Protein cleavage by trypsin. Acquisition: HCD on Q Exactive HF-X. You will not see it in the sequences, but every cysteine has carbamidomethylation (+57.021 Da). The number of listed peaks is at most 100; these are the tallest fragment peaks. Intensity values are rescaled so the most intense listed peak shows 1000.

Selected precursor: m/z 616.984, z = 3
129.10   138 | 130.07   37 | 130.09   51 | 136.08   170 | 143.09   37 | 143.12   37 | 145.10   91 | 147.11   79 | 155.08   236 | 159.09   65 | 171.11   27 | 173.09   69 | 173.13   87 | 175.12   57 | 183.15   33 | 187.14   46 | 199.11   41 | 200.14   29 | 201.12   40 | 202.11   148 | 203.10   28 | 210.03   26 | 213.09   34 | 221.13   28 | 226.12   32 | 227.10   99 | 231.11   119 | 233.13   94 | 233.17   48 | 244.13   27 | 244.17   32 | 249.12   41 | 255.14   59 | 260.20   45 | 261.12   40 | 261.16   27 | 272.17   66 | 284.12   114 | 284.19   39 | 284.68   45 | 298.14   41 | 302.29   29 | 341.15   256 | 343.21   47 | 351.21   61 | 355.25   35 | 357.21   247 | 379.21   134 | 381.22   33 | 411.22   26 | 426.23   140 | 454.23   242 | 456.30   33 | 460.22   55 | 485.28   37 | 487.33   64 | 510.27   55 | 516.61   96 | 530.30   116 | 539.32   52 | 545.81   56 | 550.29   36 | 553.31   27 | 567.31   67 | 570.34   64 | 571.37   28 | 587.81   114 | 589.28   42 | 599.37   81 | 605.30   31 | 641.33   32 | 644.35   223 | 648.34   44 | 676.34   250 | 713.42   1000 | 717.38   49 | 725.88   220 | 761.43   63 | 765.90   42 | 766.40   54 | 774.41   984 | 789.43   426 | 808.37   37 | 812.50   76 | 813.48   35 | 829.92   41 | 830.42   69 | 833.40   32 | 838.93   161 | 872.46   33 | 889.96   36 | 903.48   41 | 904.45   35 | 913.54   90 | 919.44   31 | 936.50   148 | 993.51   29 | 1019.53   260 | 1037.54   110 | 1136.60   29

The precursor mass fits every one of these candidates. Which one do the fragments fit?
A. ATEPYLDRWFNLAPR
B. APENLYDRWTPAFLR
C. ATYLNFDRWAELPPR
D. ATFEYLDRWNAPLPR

A. Series b and y, matched ions: 12 for A, 2 for B, 4 for C and 4 for D.

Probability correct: 0.99
Peaks accounted for: 136.08 Imm-Y, 145.10 a2, 155.08 b2-H2O, 159.09 Imm-W, 173.09 b2, 175.12 y1, 255.14 y2-NH3, 272.17 y2, 284.12 b3-H2O, 343.21 y3, 456.30 y4, 516.61 y12+++, 530.30 y8++, 553.31 y5-NH3, 587.81 y9++, 644.35 y10++, 725.88 y11++, 765.90 y12-NH3++, 766.40 y12-NH3++ iso1, 774.41 y12++, 829.92 y13-H2O++, 830.42 y13-NH3++, 838.93 y13++, 903.48 y7
Another precursor seems to contribute: GIAHPEAIFTVPENILK, charge 3, m/z 617.01; its peaks: 147.11 y1, 171.11 b2, 260.20 y2, 379.21 b4, 487.33 y4, 605.30 b6, 676.34 b7, 713.42 y6, 789.43 b8, 913.54 y8, 936.50 b9, 1037.54 b10